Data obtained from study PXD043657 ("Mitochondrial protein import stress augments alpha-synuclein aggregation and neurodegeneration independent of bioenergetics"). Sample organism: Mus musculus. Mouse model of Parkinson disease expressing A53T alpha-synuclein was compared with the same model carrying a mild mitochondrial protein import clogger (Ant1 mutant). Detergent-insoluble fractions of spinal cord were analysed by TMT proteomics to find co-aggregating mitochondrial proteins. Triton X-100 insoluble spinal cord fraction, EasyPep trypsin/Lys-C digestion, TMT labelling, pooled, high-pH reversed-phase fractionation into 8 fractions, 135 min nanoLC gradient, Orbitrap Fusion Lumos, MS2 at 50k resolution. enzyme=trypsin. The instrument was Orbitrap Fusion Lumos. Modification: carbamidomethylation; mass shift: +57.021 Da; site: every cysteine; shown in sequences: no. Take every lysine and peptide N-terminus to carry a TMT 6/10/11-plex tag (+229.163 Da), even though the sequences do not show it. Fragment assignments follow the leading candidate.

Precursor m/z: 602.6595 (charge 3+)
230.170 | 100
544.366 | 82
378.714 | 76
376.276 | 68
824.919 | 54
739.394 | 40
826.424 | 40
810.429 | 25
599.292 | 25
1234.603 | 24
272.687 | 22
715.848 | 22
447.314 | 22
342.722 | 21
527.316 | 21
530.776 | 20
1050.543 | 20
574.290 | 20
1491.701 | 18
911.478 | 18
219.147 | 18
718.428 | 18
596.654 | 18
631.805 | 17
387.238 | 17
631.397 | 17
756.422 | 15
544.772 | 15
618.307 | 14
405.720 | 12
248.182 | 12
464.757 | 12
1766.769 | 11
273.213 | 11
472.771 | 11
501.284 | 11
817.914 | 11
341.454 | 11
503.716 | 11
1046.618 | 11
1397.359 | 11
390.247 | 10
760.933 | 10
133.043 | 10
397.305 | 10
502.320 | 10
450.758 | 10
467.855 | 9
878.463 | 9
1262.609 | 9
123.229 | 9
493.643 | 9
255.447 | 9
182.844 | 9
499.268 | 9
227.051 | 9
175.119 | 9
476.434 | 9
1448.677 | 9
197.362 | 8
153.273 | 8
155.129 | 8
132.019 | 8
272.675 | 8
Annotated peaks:
Imm-C(cam): 133.04
cleaved tag: 230.17
b3^2: 272.68
y3^2: 272.69
a1: 273.21
y1: 376.28
b5^2: 378.71
b6-NH3^2: 405.72
y2: 447.31
b7^2: 464.76
b3-NH3: 527.32
y3: 544.37
b8^2: 544.77
y9-H2O^2: 574.29
prec-H2O^3: 596.65
y4: 631.40
b10^2: 631.81
b12^2: 715.85
y5: 718.43
b5-NH3: 739.39
b5: 756.42
b6-NH3: 810.43
y6: 878.46
b7-NH3: 911.48
y8: 1050.54
a10: 1234.60
b10: 1262.61
Ranked matches:
  ASRPDATCSSPAK, probability 0.99
Modifications: only the fixed ones; Calculated monoisotopic mass: 1804.9507 Da; Matched intensity: 60%; Bond coverage: 8 of 12; Protein: Chondroadherin (Chad, O55226); Location: 318-330; Protein's organism: Mus musculus; Measured neutral mass: 1804.957 Da; Residues the ladder does not order: A1-R3, P4-D5, A6-T7